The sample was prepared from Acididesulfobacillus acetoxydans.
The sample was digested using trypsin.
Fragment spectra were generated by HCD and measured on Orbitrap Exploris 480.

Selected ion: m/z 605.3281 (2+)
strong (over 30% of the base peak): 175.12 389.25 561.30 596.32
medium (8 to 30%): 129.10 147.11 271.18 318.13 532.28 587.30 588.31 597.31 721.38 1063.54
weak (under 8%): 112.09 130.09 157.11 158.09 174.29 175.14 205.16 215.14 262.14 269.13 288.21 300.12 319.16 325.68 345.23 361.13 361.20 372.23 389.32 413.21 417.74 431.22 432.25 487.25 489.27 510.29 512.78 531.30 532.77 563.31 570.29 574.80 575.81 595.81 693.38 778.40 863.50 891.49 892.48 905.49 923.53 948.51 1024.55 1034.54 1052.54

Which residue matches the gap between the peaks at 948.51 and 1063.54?
The observed gap, 115.03, agrees with the residue mass of aspartate (D), 115.03.

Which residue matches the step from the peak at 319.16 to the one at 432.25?
The interval measures 113.09 and matches leucine or isoleucine (L/I), residue mass 113.08.

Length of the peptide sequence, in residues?
11 amino acid residues.

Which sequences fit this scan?
- GQHRIEGIGDK (prob. 90%)

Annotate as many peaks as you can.
  596.32 prec-H2O++
  129.10 y1-H2O
  532.28 b10++
  147.11 y1
  1063.54 b10
  721.38 b6
  319.16 y3
  778.40 b7
  512.78 y9++
  361.20 b6++
  262.14 y2
  158.09 a2
  130.09 y1-NH3
  112.09 R-NH3 immonium
  863.50 a8
  693.38 a6
  948.51 b9
  1024.55 y9
  891.49 b8
  489.27 y5
  432.25 y4

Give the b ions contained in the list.
b6, b7, b8, b9 and b10.